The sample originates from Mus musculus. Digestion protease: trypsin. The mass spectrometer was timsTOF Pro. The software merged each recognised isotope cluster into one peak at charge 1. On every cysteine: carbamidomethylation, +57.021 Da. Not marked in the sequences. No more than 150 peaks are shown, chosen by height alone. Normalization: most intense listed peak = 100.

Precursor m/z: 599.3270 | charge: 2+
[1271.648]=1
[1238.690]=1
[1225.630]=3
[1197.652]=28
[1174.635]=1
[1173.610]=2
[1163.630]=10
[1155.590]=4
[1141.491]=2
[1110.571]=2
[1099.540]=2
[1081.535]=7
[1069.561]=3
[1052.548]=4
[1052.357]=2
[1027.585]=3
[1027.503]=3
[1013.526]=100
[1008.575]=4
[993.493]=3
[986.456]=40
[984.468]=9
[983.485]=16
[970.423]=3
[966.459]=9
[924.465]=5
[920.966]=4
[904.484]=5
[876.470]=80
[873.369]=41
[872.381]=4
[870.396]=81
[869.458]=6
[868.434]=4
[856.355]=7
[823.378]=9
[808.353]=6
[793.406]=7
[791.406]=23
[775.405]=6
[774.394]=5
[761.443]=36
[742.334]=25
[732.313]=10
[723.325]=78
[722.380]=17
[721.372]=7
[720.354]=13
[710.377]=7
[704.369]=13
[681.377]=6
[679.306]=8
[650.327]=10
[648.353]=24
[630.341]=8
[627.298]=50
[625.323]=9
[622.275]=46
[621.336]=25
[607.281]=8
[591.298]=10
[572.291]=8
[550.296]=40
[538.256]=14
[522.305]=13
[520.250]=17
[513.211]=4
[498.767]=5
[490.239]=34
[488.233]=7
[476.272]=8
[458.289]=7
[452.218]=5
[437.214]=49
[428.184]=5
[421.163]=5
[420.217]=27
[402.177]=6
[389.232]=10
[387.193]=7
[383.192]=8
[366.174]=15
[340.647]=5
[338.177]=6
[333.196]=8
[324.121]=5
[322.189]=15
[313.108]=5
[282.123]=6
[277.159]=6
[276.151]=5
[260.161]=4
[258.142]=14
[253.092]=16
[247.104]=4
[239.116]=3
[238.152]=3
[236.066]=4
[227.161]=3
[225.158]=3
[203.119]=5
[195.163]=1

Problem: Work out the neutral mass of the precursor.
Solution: In daltons, 1196.639, from (m/z − 1.00728) × 2.

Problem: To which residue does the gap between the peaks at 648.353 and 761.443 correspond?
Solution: Delta = 113.090; match: leucine or isoleucine (L/I) (residue mass 113.084).

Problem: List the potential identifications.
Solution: ALHDIATSLEK, probability 99%

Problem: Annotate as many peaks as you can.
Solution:
1013.526	y9+
876.470	y8+
437.214	b4+
550.296	b5+
761.443	y7+
1197.652	precursor+
621.336	b6+
648.353	y6+
791.406	b8-H2O+
722.380	b7+
322.189	b3+
366.174	int(LHD)
258.142	y2-H2O+
522.305	a5+
704.369	b7-H2O+
389.232	y3+
630.341	y6-H2O+
476.272	y4+
276.151	y2+
904.484	b9-H2O+